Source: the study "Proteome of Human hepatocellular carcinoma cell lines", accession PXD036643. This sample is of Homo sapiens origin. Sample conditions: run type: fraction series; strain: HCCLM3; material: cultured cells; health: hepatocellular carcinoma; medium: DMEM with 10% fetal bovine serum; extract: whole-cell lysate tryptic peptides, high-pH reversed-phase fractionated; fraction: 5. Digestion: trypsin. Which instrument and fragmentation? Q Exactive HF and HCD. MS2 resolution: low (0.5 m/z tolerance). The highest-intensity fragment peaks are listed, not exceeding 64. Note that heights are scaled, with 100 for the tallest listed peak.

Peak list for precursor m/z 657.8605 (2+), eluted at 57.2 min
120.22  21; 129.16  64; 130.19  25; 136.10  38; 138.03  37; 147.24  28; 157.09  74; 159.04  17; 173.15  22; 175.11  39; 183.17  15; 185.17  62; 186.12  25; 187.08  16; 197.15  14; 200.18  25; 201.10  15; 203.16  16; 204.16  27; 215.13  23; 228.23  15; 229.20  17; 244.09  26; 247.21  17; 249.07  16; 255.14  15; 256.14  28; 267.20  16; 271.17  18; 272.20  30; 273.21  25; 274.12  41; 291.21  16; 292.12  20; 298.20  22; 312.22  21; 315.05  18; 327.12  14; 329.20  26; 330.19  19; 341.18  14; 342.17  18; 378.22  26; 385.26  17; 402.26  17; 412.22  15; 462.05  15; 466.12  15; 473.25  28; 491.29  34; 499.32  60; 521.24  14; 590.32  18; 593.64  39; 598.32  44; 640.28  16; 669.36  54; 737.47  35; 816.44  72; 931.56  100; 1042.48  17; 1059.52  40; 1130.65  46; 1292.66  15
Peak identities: 175.11 is y1+ +R, 272.20 is y2+ +P, 329.20 is y3+ +G, 499.32 is y5+ +GL, 598.32 is y6+ +V, 669.36 is y7+ +A, 816.44 is y8+ +F, 931.56 is y9+ +D, 1059.52 is y10+ +Q, 1130.65 is y11+ +A, 185.17 is b2+ +AL, 256.14 is b3+ +A, 255.14 is y2-NH3+, 312.22 is y3-NH3+, 157.09 is a2+, 228.23 is a3+, 120.22 is imm F
Match: ALAQDFAVGLGPR
Posterior probability: 99%
Alternative assignments: none
Mods: none
Theoretical neutral mass: 1313.7092 Da
Backbone bonds with an ion: 10 of 12
Stretches of unproven order: A1-L2, G9-L10